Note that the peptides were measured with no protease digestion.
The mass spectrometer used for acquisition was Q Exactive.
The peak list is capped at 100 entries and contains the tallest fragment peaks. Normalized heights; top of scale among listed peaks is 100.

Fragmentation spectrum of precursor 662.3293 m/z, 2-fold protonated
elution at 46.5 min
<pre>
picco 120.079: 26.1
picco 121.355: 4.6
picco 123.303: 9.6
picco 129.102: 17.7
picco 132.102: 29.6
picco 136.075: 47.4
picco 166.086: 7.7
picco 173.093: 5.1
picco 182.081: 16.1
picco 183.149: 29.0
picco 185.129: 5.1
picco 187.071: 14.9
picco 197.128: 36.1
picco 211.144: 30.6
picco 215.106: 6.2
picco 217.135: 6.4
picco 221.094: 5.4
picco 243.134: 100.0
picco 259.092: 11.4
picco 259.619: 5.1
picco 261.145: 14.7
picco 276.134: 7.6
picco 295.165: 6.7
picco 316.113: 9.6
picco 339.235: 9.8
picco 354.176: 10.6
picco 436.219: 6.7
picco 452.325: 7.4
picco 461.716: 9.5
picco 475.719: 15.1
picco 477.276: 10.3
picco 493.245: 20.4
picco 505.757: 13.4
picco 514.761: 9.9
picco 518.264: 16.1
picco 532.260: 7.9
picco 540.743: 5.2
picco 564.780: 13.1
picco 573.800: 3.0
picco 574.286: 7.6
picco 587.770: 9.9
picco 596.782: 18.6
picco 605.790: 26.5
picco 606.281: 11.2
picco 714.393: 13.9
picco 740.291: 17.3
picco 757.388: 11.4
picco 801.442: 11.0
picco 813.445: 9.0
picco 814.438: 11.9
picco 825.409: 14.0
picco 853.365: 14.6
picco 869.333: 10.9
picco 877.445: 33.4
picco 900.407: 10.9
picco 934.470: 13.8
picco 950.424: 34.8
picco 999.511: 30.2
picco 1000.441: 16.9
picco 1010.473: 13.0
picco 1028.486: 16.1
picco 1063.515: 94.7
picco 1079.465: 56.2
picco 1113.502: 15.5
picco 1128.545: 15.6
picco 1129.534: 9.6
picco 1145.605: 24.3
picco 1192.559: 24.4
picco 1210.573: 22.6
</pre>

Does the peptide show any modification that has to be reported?
Yes. Modification list: oxidation on M5.

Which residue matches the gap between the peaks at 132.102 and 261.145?
Between the peaks lies a gap of 129.043, matching glutamate (E), for which the residue mass is 129.043.

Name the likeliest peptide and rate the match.
LPIKM[Oxidation]DYGEEL (prob. 0.99)

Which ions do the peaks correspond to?
  132.102 y1
  261.145 y2
  1000.441 y8
  1113.502 y9
  1210.573 y10
  605.790 y10++
  211.144 b2
  452.325 b4
  714.393 b6
  877.445 b7
  934.470 b8
  1063.515 b9
  532.260 b9++
  1192.559 b10
  596.782 b10++
  243.134 y2-H2O
  999.511 b9-CH4SO
  587.770 b10-H2O++
  183.149 a2
  187.071 GE internal
  221.094 YG internal
  259.092 EE internal
  316.113 GEE internal
  136.075 Imm-Y

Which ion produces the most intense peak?
mz=243.134; ion=y2-H2O; description=the last 2 residues (EL), charge 1+ after loss of water

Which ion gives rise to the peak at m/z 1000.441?
m/z 1000.441: y8, the last 8 residues (KMDYGEEL), charge 1+.

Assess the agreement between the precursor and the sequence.
Theoretical m/z = 662.3287, thus error = +0.9 ppm.